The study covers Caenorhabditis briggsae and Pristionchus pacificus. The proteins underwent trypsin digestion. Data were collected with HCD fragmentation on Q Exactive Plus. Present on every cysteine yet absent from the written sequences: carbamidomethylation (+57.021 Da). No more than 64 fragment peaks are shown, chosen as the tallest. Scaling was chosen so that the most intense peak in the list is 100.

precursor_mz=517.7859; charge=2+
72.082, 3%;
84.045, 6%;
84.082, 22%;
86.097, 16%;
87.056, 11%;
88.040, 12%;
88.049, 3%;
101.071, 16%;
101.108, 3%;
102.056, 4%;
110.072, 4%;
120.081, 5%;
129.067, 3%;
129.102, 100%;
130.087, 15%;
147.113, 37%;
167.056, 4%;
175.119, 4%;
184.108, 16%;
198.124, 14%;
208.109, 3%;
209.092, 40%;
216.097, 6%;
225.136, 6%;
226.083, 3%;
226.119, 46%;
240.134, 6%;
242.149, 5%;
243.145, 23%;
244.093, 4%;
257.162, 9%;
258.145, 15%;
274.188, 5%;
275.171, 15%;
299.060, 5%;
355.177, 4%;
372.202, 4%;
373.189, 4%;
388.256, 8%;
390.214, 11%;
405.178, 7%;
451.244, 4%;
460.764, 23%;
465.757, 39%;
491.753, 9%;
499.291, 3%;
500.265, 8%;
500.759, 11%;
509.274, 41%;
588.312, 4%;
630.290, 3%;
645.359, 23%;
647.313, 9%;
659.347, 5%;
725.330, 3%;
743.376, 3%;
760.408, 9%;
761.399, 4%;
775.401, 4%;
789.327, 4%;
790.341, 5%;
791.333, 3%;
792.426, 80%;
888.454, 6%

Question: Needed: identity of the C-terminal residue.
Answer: Lysine (K).

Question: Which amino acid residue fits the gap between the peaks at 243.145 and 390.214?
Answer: Delta = 147.069; match: phenylalanine (F) (residue mass 147.068).

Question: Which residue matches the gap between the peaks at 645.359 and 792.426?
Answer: The separation is 147.067, consistent with phenylalanine (F) at residue mass 147.068.

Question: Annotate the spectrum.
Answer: y1 +K at 147.113 | y2 +Q at 275.171 | y3 +I at 388.256 | y5 +EQ at 645.359 | y6 +F at 792.426 | y7(2+) +K at 460.764 | b2 +NK at 243.145 | b3 +F at 390.214 | b5 +EQ at 647.313 | b7 +IQ at 888.454 | y1-18 at 129.102 | y1-17 at 130.087 | y2-18 at 257.162 | y2-17 at 258.145 | y4-17 at 499.291 | y6-17 at 775.401 | b2-18 at 225.136 | b2-17 at 226.119 | b3-18 at 372.202 | b3-17 at 373.189 | b5-17 at 630.290 | b6-17 at 743.376 | a1 at 87.056 | precursor-17(2+) at 509.274 | internal-QI at 242.149 | internal-FEQ at 405.178 | immonium E-18 at 84.045 | immonium K-17 at 84.082 | immonium L/I at 86.097 | immonium Q at 101.071 | immonium K at 101.108 | immonium E at 102.056 | immonium F at 120.081

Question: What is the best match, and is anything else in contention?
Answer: NKFEQIQK (confident, 99%)

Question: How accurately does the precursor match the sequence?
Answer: Theoretical m/z = 517.7851, thus error = +1.5 ppm.

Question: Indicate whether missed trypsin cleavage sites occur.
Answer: 1 missed, following K2.

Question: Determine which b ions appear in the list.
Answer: b2, b3, b5 and b7.

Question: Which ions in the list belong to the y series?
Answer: y1, y2, y3, y5, y6 and y7.